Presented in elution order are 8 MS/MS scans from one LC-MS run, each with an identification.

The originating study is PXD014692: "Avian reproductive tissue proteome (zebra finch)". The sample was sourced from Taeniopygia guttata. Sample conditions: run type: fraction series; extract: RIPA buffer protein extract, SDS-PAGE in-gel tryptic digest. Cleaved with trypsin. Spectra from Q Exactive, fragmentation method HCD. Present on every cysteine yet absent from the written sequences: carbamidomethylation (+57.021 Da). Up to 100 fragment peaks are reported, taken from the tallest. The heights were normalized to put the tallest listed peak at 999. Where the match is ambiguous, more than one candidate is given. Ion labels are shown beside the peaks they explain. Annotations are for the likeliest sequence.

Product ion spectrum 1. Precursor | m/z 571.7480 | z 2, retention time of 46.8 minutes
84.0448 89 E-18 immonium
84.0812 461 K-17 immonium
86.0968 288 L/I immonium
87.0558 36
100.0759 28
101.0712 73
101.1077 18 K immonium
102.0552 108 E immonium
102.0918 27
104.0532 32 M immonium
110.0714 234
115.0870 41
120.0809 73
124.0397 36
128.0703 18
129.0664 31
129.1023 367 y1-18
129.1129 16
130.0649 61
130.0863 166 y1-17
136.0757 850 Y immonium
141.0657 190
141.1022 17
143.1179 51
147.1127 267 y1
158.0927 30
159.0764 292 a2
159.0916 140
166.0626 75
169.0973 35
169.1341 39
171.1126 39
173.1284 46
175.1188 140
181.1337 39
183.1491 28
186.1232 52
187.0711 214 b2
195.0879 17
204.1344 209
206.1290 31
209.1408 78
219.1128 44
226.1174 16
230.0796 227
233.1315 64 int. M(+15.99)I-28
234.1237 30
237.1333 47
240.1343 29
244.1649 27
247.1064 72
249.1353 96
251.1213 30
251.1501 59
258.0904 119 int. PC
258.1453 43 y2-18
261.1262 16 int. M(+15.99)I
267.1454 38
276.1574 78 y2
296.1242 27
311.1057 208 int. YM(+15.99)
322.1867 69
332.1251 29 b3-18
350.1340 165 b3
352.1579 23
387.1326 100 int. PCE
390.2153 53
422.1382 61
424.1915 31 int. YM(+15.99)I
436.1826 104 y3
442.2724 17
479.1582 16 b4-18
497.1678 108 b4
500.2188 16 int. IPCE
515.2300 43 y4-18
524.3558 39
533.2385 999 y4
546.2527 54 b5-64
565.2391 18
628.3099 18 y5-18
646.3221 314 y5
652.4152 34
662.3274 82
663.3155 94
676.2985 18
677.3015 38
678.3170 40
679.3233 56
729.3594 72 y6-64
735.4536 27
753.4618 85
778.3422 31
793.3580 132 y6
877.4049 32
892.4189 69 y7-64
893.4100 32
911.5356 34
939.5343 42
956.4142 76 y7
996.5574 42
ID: GEYM(+15.99)IPCEK (99%)
Mass error: +2.7 ppm; Backbone bonds with an ion: 7 of 8; Organism: Taeniopygia guttata

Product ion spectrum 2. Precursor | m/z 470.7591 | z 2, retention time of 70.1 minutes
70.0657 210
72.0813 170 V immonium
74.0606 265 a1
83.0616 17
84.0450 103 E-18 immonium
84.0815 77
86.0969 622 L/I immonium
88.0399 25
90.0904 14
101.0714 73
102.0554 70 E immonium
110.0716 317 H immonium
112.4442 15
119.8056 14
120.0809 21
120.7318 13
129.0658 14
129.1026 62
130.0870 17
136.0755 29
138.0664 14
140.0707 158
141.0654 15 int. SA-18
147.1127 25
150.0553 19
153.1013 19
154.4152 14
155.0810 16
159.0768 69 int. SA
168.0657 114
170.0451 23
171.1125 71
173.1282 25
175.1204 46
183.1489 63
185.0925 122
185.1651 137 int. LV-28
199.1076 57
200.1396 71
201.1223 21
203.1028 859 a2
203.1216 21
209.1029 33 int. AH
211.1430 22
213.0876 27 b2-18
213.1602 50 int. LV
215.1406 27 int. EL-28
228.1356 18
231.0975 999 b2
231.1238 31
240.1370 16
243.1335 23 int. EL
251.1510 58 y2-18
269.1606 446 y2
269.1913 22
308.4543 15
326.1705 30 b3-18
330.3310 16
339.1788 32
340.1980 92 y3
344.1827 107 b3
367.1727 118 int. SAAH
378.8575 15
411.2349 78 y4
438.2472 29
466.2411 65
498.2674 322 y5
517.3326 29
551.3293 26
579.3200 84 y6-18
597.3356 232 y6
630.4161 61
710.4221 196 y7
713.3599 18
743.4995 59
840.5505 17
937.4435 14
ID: TELVSAAHL (99%)
Mass error: +1.2 ppm; Backbone bonds with an ion: 6 of 8; Organism: Taeniopygia guttata

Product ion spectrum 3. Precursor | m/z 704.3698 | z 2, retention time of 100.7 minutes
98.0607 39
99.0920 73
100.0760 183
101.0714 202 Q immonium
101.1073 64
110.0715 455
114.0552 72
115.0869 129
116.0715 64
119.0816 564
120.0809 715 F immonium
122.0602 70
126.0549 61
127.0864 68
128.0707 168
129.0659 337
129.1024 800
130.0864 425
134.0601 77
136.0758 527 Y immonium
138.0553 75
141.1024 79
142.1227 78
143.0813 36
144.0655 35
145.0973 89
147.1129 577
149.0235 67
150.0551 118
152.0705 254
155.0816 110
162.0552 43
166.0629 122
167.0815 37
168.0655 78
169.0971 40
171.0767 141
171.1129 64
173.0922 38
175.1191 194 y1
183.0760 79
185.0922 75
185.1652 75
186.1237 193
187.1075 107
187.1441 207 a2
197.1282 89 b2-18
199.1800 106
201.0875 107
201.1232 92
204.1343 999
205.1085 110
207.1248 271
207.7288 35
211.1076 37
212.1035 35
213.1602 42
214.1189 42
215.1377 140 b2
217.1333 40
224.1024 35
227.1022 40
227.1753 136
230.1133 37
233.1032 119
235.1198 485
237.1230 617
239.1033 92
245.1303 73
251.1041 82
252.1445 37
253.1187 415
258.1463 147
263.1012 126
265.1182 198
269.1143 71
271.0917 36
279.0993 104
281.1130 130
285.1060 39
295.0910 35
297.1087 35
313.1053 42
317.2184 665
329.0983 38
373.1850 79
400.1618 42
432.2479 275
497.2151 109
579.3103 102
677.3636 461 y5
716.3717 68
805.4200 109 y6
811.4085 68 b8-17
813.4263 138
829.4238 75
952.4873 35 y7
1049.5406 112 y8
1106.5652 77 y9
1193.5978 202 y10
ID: ITSGPFQPELYR (99%)
Mass error: +4.0 ppm; Backbone bonds with an ion: 7 of 11; Organism: Taeniopygia guttata

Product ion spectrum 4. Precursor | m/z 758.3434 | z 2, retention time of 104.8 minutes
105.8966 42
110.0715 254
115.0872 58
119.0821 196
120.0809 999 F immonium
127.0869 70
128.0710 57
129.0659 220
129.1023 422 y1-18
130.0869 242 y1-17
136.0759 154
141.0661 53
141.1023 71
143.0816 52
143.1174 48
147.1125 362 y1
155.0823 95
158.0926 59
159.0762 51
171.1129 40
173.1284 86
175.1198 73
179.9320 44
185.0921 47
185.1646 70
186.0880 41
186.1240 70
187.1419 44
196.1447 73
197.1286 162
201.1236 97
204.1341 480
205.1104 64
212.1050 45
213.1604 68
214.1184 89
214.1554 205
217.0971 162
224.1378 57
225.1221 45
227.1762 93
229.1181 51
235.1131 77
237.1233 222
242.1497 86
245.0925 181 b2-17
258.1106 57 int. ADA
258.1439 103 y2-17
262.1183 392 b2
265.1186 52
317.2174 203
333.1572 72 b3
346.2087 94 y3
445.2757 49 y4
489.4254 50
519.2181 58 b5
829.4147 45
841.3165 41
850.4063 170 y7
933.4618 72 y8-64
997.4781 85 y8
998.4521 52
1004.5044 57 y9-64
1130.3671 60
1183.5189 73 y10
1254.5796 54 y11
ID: FNADAFEEM(+15.99)VAQK (99%)
Mass error: +0.7 ppm; Backbone bonds with an ion: 7 of 12; Organism: Taeniopygia guttata

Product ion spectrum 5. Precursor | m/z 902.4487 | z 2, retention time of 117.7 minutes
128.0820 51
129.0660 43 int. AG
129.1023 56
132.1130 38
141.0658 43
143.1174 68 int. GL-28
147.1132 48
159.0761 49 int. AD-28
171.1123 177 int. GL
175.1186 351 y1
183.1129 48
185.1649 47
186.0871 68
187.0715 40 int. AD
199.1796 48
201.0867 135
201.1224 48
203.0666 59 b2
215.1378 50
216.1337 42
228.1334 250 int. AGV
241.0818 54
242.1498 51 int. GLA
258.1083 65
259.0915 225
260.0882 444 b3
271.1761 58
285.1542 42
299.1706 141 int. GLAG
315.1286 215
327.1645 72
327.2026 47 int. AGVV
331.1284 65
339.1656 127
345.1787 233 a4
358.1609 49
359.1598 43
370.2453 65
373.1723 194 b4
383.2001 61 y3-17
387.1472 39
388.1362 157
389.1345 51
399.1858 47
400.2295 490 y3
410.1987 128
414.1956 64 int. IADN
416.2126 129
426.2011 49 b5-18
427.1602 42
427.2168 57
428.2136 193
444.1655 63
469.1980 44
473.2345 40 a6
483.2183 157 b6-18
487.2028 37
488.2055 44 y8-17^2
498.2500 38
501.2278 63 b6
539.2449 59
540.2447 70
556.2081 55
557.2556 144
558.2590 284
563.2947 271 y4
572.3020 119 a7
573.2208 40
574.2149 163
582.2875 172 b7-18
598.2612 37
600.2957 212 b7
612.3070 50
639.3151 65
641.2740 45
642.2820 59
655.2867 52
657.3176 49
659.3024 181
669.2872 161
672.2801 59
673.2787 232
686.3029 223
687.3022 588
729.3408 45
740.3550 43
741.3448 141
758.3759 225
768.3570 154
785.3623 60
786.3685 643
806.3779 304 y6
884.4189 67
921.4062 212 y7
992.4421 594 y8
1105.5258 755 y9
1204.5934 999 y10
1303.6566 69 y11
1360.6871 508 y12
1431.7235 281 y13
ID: SDGLAGVVIADNEYPQR (99%)
Mass error: +1.6 ppm; Backbone bonds with an ion: 13 of 16; Organism: Taeniopygia guttata

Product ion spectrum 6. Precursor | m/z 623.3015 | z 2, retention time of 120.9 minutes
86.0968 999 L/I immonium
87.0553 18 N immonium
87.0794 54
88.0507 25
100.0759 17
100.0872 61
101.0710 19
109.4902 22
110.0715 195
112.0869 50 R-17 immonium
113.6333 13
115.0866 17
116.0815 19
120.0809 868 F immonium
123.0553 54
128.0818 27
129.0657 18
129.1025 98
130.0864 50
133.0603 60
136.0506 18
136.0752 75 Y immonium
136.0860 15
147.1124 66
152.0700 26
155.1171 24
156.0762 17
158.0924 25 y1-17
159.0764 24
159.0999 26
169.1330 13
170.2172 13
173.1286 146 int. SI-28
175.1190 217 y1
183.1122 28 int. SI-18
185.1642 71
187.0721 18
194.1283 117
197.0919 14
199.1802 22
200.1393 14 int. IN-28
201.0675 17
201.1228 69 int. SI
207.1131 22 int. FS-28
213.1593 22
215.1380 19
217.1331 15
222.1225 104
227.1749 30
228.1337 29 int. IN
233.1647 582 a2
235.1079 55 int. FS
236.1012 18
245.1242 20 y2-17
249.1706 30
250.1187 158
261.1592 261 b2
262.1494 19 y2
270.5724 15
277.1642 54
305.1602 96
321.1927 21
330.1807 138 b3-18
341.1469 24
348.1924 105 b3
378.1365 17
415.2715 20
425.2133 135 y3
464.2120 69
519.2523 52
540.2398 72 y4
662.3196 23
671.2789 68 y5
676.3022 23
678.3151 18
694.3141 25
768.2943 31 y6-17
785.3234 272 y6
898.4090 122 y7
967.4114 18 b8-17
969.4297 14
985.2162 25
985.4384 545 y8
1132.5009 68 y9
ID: LFSINMDYSR (99%)
Mass error: +2.0 ppm; Backbone bonds with an ion: 9 of 9

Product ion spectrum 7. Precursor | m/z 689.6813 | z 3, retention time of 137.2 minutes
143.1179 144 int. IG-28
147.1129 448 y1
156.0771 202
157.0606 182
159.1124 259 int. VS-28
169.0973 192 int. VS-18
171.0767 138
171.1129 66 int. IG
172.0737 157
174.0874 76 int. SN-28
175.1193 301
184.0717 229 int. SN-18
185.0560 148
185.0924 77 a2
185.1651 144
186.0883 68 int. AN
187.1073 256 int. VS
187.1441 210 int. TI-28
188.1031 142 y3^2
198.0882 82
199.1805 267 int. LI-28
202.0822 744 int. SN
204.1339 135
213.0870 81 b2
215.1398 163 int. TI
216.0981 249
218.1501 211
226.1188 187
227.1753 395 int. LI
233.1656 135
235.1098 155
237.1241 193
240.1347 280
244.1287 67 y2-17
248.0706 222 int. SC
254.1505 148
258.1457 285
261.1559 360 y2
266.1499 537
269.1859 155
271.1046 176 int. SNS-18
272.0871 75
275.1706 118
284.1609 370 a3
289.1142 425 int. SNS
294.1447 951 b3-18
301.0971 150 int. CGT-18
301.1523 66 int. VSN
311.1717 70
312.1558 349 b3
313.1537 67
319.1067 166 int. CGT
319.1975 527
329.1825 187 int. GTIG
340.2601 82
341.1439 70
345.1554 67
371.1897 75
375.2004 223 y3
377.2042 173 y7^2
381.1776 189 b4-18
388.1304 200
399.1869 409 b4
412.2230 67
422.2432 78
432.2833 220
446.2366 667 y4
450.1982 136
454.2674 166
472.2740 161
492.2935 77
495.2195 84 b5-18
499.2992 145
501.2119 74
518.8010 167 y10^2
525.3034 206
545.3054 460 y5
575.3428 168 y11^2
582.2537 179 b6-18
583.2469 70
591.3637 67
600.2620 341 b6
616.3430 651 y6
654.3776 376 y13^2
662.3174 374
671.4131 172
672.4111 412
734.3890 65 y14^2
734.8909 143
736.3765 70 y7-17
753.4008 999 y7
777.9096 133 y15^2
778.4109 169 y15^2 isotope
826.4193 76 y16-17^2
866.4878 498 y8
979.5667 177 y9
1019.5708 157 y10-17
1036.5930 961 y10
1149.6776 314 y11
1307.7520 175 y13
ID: (-17.03)-QTVSNSCGTIGLIHAVANNK (99%)
Mass error: +0.3 ppm; Backbone bonds with an ion: 17 of 19

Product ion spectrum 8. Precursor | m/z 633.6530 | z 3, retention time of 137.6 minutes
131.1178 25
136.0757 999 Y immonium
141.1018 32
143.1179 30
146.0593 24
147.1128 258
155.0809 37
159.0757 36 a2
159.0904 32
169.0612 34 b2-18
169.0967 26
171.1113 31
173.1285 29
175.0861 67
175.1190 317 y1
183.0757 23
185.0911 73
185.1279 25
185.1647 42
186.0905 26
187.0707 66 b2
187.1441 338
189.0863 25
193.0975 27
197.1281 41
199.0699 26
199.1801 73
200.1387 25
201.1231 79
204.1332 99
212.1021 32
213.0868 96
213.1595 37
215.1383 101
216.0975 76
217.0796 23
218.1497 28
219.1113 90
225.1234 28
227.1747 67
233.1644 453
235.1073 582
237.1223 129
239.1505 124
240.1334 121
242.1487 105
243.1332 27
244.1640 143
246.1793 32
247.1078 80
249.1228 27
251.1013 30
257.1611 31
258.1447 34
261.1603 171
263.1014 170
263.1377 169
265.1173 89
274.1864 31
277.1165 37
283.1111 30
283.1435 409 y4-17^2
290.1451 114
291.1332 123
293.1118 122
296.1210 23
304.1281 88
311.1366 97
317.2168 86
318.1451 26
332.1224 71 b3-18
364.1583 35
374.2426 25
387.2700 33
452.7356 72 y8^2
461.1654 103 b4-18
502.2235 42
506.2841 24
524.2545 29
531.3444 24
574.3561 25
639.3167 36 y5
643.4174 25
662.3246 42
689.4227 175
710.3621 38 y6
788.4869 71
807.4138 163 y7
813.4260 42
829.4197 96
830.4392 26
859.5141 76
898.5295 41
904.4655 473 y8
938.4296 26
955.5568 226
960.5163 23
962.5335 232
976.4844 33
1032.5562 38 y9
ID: EGYEFLQKPPAGFYPR (90%)
Mass error: +0.5 ppm; Backbone bonds with an ion: 7 of 15; Organism: Taeniopygia guttata